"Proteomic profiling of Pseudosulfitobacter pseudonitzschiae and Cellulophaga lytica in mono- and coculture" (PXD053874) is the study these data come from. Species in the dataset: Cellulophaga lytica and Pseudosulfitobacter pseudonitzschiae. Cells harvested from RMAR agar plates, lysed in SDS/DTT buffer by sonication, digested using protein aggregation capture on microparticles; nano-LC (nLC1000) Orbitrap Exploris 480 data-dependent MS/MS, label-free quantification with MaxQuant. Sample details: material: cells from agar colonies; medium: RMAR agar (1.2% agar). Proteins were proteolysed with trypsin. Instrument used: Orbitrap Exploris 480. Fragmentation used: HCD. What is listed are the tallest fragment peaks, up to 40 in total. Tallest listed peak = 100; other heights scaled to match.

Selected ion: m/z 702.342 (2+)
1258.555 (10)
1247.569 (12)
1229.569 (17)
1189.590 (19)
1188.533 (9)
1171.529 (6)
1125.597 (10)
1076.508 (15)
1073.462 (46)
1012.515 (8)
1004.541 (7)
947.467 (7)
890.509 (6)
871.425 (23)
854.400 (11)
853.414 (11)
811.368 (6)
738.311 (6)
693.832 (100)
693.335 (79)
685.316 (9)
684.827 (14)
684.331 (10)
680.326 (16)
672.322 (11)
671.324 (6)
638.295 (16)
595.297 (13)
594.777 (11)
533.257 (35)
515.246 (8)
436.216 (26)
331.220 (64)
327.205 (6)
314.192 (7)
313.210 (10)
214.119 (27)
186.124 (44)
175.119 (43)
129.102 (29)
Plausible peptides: {"KSTTDMFFDRR": "confident, 99%"}
Elemental formula: C60H94N18O19S; Calculated monoisotopic mass: 1402.6663 Da; Intensity explained: 65%; Bond coverage: 6 of 10; Taxon: Cellulophaga lytica; Residues the ladder does not order: T3-D5, M6-F7, F8-D9
Assignments:
1258.555 (10) "y10-NH3+"
1247.569 (12) "none"
1229.569 (17) "b10+"
1189.590 (19) "none"
1188.533 (9) "none"
1171.529 (6) "y9-NH3+"
1125.597 (10) "none"
1076.508 (15) "none"
1073.462 (46) "b9+"
1012.515 (8) "none"
1004.541 (7) "none"
947.467 (7) "none"
890.509 (6) "none"
871.425 (23) "y6+"
854.400 (11) "y6-NH3+"
853.414 (11) "y6-H2O+"
811.368 (6) "b7+"
738.311 (6) "none"
693.832 (100) "prec-NH3++"
693.335 (79) "prec-H2O++"
685.316 (9) "none"
684.827 (14) "none"
684.331 (10) "none"
680.326 (16) "none"
672.322 (11) "none"
671.324 (6) "none"
638.295 (16) "y10++"
595.297 (13) "none"
594.777 (11) "y9++"
533.257 (35) "b5+"
515.246 (8) "b5-H2O+"
436.216 (26) "y6++"
331.220 (64) "y2+"
327.205 (6) "none"
314.192 (7) "y2-NH3+"
313.210 (10) "y2-H2O+"
214.119 (27) "none"
186.124 (44) "none"
175.119 (43) "y1+"
129.102 (29) "none"